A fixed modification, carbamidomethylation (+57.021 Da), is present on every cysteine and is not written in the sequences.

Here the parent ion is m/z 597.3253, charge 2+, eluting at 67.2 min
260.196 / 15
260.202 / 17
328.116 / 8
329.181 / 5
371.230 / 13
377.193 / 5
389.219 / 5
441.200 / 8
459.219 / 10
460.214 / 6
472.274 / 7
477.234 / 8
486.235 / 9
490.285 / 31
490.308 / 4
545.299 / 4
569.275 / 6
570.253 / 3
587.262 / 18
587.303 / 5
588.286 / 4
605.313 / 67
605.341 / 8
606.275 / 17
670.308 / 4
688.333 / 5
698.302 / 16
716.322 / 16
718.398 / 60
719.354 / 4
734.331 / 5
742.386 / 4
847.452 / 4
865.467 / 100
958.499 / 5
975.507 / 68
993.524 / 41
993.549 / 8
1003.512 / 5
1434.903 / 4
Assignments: y7 at 865.467; y8-18 at 975.507; y5 at 605.313; y6 at 718.398; y8 at 993.524; y4 at 490.285; y2 at 260.196; y3-18 at 371.230; b4-17 at 459.219; internal-FLDT at 477.234; y4-18 at 472.274; y5-18 at 587.303; b3 at 329.181; internal-LQF at 389.219; y9-17(2+) at 545.299; y5-17 at 588.286; y7-18 at 847.452
Match: SLQFLDTELK, 0.99
PTMs: none; Elemental formula: C54H88N12O18; Calculated mass: 1192.6340 Da; Precursor error: +1.8 ppm; Matched intensity: 71%; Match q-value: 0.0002; Neutral mass: 1192.636 Da

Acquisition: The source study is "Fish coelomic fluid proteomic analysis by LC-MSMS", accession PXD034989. The proteins underwent trypsin digestion. The instrument was timsTOF Pro.